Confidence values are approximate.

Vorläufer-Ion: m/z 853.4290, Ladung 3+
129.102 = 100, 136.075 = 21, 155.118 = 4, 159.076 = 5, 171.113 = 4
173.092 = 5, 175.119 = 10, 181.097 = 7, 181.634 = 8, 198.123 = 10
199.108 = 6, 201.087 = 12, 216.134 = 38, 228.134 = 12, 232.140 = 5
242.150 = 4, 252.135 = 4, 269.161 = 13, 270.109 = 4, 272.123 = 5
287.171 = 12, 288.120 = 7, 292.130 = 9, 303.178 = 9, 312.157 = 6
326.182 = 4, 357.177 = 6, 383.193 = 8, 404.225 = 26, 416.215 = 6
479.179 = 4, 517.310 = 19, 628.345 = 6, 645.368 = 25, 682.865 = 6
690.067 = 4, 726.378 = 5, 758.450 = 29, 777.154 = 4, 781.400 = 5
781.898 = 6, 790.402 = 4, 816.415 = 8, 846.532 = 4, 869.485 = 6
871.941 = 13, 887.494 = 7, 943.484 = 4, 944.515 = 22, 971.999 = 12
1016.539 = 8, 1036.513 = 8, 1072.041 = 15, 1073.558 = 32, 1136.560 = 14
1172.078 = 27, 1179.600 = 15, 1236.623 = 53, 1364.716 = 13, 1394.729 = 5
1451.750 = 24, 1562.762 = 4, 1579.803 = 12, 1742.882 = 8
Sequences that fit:
- SKAEAESLYQSKYE(cam)ELQITAGR (prob. 0.50)
- SKAEAESLYQSKYEE(cam)LQITAGR (prob. 0.15)
- SKAEAESLYQSK(cam)YEELQITAGR (prob. 0.10)
Measured neutral mass: 2557.265 Da
Peak assignments (top candidate): 1236.623 y(10), 216.134 b(2), 1073.558 y(9), 758.450 y(7), 1172.078 y(20)++, 404.225 y(4), 645.368 y(6), 1451.750 y(12), 136.075 imm(Y), 517.310 y(5), 1072.041 y(18)++, 1136.560 y(19)++, 871.941 y(14)++, 1364.716 y(11), 269.161 b(3)-H2O, 971.999 y(16)++, 201.087 internal-AE, 1579.803 y(13), 287.171 b(3), 198.123 b(2)-H2O, 175.119 y(1), 292.130 internal-YQ, 303.178 y(3), 1036.513 y(17)++, 1742.882 y(14), 816.415 b(8), 288.120 internal-AES, 887.494 y(8), 199.108 b(2)-NH3, 416.215 b(4), 682.865 y(11)++, 628.345 y(6)-NH3, 869.485 y(8)-H2O, 781.898 y(13)-NH3++, 726.378 y(12)++, 272.123 internal-AEA, 781.400 y(13)-H2O++, 232.140 y(2), 173.092 internal-TA, 790.402 y(13)++, 479.179 internal-YE(cam)E, 242.150 internal-LQ, 270.109 internal-AES-H2O

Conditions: Sample origin: Mus musculus. Recorded for this sample: material: keratinocytes; genotype: Cre-inducible TurboID-MAP3K1 transgenic. Protease for the digest: trypsin. Instrument and fragmentation method: Orbitrap Eclipse, HCD.